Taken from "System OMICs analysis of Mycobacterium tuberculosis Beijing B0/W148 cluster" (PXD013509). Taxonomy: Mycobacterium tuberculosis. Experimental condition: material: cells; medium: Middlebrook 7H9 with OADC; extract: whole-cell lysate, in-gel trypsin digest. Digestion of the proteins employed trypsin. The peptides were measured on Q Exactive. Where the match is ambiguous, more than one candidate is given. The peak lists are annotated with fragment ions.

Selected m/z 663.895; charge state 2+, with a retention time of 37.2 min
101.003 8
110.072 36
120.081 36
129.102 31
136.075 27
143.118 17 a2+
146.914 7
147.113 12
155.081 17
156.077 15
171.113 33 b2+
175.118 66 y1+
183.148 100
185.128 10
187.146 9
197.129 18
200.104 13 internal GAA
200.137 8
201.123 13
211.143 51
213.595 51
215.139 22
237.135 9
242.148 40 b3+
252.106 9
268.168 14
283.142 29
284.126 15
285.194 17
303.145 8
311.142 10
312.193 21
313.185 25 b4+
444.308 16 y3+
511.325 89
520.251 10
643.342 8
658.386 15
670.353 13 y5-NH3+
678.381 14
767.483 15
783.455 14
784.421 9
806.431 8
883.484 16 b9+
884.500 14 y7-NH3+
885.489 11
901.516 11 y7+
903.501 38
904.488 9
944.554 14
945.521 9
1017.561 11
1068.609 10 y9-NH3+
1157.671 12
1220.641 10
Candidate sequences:
1. LGAALTIQDLRR, 0.99
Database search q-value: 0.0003; Protein: Putative L-lactate dehydrogenase (lldD, P9WND5); Location: 31-42; Taxon: Mycobacterium tuberculosis; Observed mass: 1325.775 Da; Order taken from the database: L1-G2, T6-D9, L10-R11